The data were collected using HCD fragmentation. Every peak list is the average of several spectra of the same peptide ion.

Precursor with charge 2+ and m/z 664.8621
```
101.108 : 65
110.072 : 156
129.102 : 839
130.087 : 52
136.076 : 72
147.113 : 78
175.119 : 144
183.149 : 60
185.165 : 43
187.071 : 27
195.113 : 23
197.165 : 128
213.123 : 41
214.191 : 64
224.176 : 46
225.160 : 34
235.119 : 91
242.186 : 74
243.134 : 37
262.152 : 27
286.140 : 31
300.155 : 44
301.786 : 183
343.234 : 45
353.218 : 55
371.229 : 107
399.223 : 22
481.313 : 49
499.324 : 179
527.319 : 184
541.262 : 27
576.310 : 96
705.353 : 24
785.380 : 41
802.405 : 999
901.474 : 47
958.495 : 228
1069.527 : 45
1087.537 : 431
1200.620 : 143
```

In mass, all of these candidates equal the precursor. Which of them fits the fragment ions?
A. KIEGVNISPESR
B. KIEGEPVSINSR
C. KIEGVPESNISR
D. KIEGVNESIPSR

Answer: C, KIEGVPESNISR. The b and y ion matches total 10 for A, 9 for B, 12 for C and 10 for D.

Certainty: very high
Peak annotations: 101.108 a1+; 175.119 y1+; 187.071 EG internal; 214.191 a2+; 224.176 b2-H2O+; 225.160 b2-NH3+; 242.186 b2+; 243.134 IE internal; 262.152 y2+; 286.140 EGV internal; 300.155 IEG internal; 343.234 a3+; 353.218 b3-H2O+; 371.229 b3+; 399.223 IEGV internal; 499.324 a5+; 527.319 b5+; 541.262 PESNI internal; 576.310 y5+; 705.353 y6+; 785.380 y7-NH3+; 802.405 y7+; 901.474 y8+; 958.495 y9+; 1069.527 y10-H2O+; 1087.537 y10+; 1200.620 y11+